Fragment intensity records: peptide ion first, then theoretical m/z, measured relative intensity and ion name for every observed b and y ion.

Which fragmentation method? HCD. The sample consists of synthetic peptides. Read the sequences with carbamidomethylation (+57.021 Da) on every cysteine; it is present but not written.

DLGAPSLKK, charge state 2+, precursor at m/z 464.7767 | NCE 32
> m/z 147.113 intensiteit 5 y1
> m/z 229.118 intensiteit 33 b2
> m/z 275.208 intensiteit 12 y2
> m/z 286.140 intensiteit 45 b3
> m/z 286.692 intensiteit 11 y5^2
> m/z 322.211 intensiteit 1 y6^2
> m/z 350.721 intensiteit 4 y7^2
> m/z 357.177 intensiteit 6 b4
> m/z 388.292 intensiteit 4 y3
> m/z 407.263 intensiteit 6 y8^2
> m/z 475.324 intensiteit 4 y4
> m/z 572.377 intensiteit 65 y5
> m/z 643.414 intensiteit 9 y6
> m/z 700.435 intensiteit 100 y7

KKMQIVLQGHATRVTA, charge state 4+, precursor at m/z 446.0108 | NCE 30
> m/z 129.102 intensiteit 11 b2^2
> m/z 191.103 intensiteit 3 y2
> m/z 315.194 intensiteit 3 b5^2
> m/z 351.865 intensiteit 3 y10^3
> m/z 364.728 intensiteit 2 b6^2
> m/z 378.212 intensiteit 10 y7^2
> m/z 384.888 intensiteit 3 y11^3
> m/z 388.238 intensiteit 2 b3
> m/z 388.562 intensiteit 1 b10^3
> m/z 406.722 intensiteit 13 y8^2
> m/z 470.752 intensiteit 19 y9^2
> m/z 516.296 intensiteit 4 b4
> m/z 527.294 intensiteit 100 y10^2
> m/z 547.320 intensiteit 12 y5
> m/z 551.647 intensiteit 12 y15^3
> m/z 576.828 intensiteit 57 y11^2
> m/z 618.357 intensiteit 24 y6
> m/z 629.380 intensiteit 6 b5
> m/z 633.370 intensiteit 8 y12^2
> m/z 755.416 intensiteit 4 y7
> m/z 812.437 intensiteit 15 y8
> m/z 940.496 intensiteit 2 y9

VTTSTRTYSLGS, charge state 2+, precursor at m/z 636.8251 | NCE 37
> m/z 106.050 intensiteit 27 y1
> m/z 163.071 intensiteit 33 y2
> m/z 201.123 intensiteit 39 b2
> m/z 276.155 intensiteit 4 y3
> m/z 363.187 intensiteit 2 y4
> m/z 392.203 intensiteit 1 y7^2
> m/z 490.251 intensiteit 2 b5
> m/z 646.352 intensiteit 8 b6
> m/z 747.400 intensiteit 7 b7
> m/z 783.400 intensiteit 10 y7
> m/z 884.447 intensiteit 19 y8
> m/z 910.463 intensiteit 17 b8
> m/z 971.479 intensiteit 43 y9
> m/z 997.495 intensiteit 43 b9
> m/z 1072.527 intensiteit 100 y10
> m/z 1110.579 intensiteit 8 b10
> m/z 1167.600 intensiteit 5 b11
> m/z 1173.575 intensiteit 34 y11

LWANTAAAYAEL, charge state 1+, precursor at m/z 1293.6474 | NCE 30
> m/z 261.145 intensiteit 6 y2
> m/z 300.171 intensiteit 100 b2
> m/z 332.182 intensiteit 6 y3
> m/z 371.208 intensiteit 88 b3
> m/z 485.251 intensiteit 29 b4
> m/z 495.245 intensiteit 15 y4
> m/z 586.298 intensiteit 50 b5
> m/z 637.319 intensiteit 9 y6
> m/z 657.336 intensiteit 62 b6
> m/z 728.373 intensiteit 80 b7
> m/z 799.410 intensiteit 91 b8
> m/z 962.473 intensiteit 42 b9
> m/z 1033.510 intensiteit 17 b10
> m/z 1162.553 intensiteit 9 b11

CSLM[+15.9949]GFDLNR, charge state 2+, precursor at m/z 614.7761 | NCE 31
> m/z 175.119 intensiteit 15 y1
> m/z 248.070 intensiteit 29 b2
> m/z 289.162 intensiteit 8 y2
> m/z 361.154 intensiteit 29 b3
> m/z 402.246 intensiteit 24 y3
> m/z 434.703 intensiteit 7 y7^2
> m/z 491.245 intensiteit 8 y8^2
> m/z 508.189 intensiteit 7 b4
> m/z 517.273 intensiteit 24 y4
> m/z 664.341 intensiteit 13 y5
> m/z 721.363 intensiteit 100 y6
> m/z 868.398 intensiteit 51 y7
> m/z 981.482 intensiteit 22 y8
> m/z 1068.514 intensiteit 8 y9

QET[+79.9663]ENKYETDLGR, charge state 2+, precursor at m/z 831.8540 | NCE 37
> m/z 175.119 intensiteit 21 y1
> m/z 232.140 intensiteit 14 y2
> m/z 258.108 intensiteit 4 b2
> m/z 345.224 intensiteit 100 y3
> m/z 460.251 intensiteit 11 y4
> m/z 491.254 intensiteit 7 y8^2
> m/z 561.299 intensiteit 29 y5
> m/z 690.342 intensiteit 51 y6
> m/z 853.405 intensiteit 96 y7
> m/z 981.500 intensiteit 34 y8
> m/z 1095.543 intensiteit 22 y9
> m/z 1224.585 intensiteit 10 y10

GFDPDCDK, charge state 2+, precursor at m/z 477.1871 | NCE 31
> m/z 147.113 intensiteit 10 y1
> m/z 205.097 intensiteit 31 b2
> m/z 317.629 intensiteit 10 y5^2
> m/z 320.124 intensiteit 11 b3
> m/z 375.142 intensiteit 3 y6^2
> m/z 422.170 intensiteit 12 y3
> m/z 537.197 intensiteit 15 y4
> m/z 634.250 intensiteit 100 y5
> m/z 749.277 intensiteit 31 y6

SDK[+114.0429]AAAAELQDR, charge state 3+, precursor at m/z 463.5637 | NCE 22
> m/z 175.119 intensiteit 7 y1
> m/z 203.066 intensiteit 6 b2
> m/z 209.606 intensiteit 3 y3^2
> m/z 258.624 intensiteit 2 b4^2
> m/z 266.148 intensiteit 21 y4^2
> m/z 290.146 intensiteit 17 y2
> m/z 294.143 intensiteit 3 b5^2
> m/z 329.661 intensiteit 12 b6^2
> m/z 330.669 intensiteit 4 y5^2
> m/z 365.180 intensiteit 11 b7^2
> m/z 366.188 intensiteit 17 y6^2
> m/z 401.706 intensiteit 5 y7^2
> m/z 418.204 intensiteit 68 y3
> m/z 429.701 intensiteit 15 b8^2
> m/z 437.225 intensiteit 4 y8^2
> m/z 516.241 intensiteit 14 b4
> m/z 531.289 intensiteit 100 y4
> m/z 587.278 intensiteit 33 b5
> m/z 593.812 intensiteit 10 y10^2
> m/z 658.315 intensiteit 56 b6
> m/z 660.331 intensiteit 71 y5
> m/z 729.353 intensiteit 31 b7
> m/z 731.368 intensiteit 32 y6
> m/z 802.405 intensiteit 12 y7
> m/z 858.395 intensiteit 41 b8

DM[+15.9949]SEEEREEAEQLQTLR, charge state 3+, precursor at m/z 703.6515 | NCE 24
> m/z 175.119 intensiteit 7 y1
> m/z 263.070 intensiteit 38 b2
> m/z 288.203 intensiteit 3 y2
> m/z 315.700 intensiteit 3 y5^2
> m/z 350.102 intensiteit 7 b3
> m/z 379.730 intensiteit 2 y6^2
> m/z 389.251 intensiteit 15 y3
> m/z 444.251 intensiteit 2 y7^2
> m/z 479.144 intensiteit 3 b4
> m/z 479.769 intensiteit 2 y8^2
> m/z 511.690 intensiteit 4 b8^2
> m/z 517.309 intensiteit 32 y4
> m/z 576.211 intensiteit 9 b9^2
> m/z 608.187 intensiteit 2 b5
> m/z 611.730 intensiteit 11 b10^2
> m/z 630.393 intensiteit 29 y5
> m/z 676.251 intensiteit 11 b11^2
> m/z 686.863 intensiteit 6 y11^2
> m/z 740.281 intensiteit 16 b12^2
> m/z 751.384 intensiteit 11 y12^2
> m/z 758.452 intensiteit 20 y6
> m/z 796.823 intensiteit 7 b13^2
> m/z 815.905 intensiteit 24 y13^2
> m/z 860.852 intensiteit 2 b14^2
> m/z 880.427 intensiteit 18 y14^2
> m/z 887.495 intensiteit 11 y7
> m/z 923.943 intensiteit 100 y15^2
> m/z 958.532 intensiteit 8 y8
> m/z 1022.373 intensiteit 2 b8
> m/z 1087.574 intensiteit 1 y9
> m/z 1151.416 intensiteit 4 b9
> m/z 1222.453 intensiteit 5 b10
> m/z 1351.495 intensiteit 6 b11
> m/z 1479.554 intensiteit 1 b12